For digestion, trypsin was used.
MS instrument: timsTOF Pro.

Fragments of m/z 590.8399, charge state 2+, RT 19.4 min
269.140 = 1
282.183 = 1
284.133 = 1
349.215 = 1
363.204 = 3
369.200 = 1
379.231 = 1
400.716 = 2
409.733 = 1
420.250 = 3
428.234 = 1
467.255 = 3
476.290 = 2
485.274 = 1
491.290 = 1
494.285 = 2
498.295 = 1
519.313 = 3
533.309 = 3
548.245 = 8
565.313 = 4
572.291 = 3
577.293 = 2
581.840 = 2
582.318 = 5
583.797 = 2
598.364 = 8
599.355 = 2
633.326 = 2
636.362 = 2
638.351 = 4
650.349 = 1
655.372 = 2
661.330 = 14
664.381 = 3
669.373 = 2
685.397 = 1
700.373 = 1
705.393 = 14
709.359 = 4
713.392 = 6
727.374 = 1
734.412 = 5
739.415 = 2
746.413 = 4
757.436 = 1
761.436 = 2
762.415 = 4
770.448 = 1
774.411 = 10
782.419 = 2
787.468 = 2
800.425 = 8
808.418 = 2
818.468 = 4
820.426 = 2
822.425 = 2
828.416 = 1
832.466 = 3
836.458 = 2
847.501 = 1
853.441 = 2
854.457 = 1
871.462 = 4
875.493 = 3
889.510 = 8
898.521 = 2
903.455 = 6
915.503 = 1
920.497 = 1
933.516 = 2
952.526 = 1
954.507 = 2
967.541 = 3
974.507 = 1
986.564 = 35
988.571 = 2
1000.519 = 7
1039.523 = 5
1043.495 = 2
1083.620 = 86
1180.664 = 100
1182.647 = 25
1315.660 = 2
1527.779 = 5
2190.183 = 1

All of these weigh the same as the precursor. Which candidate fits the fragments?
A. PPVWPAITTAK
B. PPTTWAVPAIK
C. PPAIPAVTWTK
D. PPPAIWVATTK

PPPAIWVATTK (D). b and y ion matches: 4 for A, 2 for B, 6 for C and 13 for D.

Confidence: confident, 99%
Explained peaks:
349.215,y3
420.250,y4
519.313,y5
705.393,y6
818.468,y7
889.510,y8
986.564,y9
1083.620,y10
363.204,b4
476.290,b5
761.436,b7
832.466,b8
933.516,b9
485.274,y9-NH3 2+
533.309,y10-H2O 2+
915.503,b9-H2O
581.840,prec-H2O 2+
582.318,prec-NH3 2+
282.183,internal-PAI
379.231,internal-PPAI
565.313,internal-PPAIW
664.381,internal-PPAIWV